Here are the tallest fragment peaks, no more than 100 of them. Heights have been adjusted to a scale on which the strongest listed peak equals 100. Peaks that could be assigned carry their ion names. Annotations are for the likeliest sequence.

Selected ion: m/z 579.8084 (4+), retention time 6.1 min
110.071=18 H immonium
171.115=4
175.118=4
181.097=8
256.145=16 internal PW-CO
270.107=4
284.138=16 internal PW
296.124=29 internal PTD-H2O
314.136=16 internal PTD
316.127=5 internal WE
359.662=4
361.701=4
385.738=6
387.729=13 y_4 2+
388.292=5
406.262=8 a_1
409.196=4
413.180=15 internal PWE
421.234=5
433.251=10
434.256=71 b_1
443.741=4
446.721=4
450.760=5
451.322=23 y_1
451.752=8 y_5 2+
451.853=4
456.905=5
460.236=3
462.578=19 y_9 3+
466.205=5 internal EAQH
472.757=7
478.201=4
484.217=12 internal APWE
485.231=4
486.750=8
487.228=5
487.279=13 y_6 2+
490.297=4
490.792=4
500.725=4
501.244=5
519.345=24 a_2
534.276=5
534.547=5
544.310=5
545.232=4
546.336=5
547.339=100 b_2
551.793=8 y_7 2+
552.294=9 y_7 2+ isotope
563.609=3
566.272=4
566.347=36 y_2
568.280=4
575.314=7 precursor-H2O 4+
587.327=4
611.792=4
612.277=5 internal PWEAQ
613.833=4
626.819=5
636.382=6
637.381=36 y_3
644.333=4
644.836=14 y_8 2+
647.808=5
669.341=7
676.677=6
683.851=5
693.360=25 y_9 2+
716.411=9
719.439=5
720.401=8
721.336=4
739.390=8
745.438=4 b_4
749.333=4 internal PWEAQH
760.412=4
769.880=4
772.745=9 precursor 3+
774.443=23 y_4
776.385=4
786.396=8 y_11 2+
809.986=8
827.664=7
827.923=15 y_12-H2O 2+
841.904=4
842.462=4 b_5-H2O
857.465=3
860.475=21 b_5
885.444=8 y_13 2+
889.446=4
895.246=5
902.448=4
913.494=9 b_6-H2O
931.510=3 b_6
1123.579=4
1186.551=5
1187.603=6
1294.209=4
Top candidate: [TMTpro]-EIPTDAPWEAQHADK[TMTpro]
How sure: confident, 99%
Other contenders: none
Mods: a TMTpro tag on the N-terminus and a TMTpro tag on K15 | Chemical formula: C91[13C]14H160N22[15N]4O32 | Mass error: +0.1 ppm | Matched intensity: 68% | Bonds covered: 13 of 14 | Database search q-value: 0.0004 | Taxon: Homo sapiens | Measured neutral mass: 2315.204 Da

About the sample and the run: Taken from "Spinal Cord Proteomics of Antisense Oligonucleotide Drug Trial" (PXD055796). Material from Homo sapiens was analysed. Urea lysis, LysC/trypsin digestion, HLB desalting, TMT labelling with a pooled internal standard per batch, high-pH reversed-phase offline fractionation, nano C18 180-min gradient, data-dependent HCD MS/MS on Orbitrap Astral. Conditions of this sample: run type: fraction series; material: spinal cord tissue; extract: high-pH reversed-phase peptide fraction; fraction: 60. Protease used: trypsin. For these measurements the instrument was Orbitrap Astral and fragmentation was done by HCD.